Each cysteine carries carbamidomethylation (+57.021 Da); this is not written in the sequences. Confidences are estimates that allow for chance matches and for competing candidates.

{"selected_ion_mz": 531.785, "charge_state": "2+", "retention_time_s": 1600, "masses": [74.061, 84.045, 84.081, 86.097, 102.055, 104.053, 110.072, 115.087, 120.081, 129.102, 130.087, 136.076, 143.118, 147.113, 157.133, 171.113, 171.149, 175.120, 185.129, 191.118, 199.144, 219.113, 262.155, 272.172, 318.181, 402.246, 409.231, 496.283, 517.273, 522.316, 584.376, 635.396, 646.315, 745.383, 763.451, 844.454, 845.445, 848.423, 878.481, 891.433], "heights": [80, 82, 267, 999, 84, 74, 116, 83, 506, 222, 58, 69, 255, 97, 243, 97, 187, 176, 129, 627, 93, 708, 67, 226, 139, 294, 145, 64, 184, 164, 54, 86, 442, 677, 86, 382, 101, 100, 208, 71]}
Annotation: y1 +R (175.120), y4 +GGL (402.246), y5 +D (517.273), y6 +E (646.315), y7 +V (745.383), y8 +V (844.454), b2 +AF (219.113), b3 +V (318.181), a2 (191.118), GL-CO internal (143.118), GL internal (171.113), VV-CO internal (171.149), VV internal (199.144), E-H2O immonium (84.045), L/I immonium (86.097), E immonium (102.055), F immonium (120.081)
Interpretation: AFVVEDGGLR [0.99]
Modified residues: none
Elemental formula: C47H75N13O15
Theoretical neutral mass: 1061.5506 Da
Species: Anaerostipes caccae
Observed mass: 1061.555 Da
Residues the ladder does not order: A1-F2, G7-L9
Another precursor seems to contribute: ALDQLLHPR, charge 2, m/z 531.81; its peaks: b2 (185.129), y2 (272.172), y3 (409.231), y4 (522.316), y5 (635.396), y7 (878.481)

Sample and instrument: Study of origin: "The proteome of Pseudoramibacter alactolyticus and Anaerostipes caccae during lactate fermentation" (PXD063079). Species in the dataset: Anaerostipes caccae and Pseudoramibacter alactolyticus. Sample conditions: material: cells; time: mid-exponential phase. Digestion protease: trypsin. These are HCD spectra acquired on Q Exactive.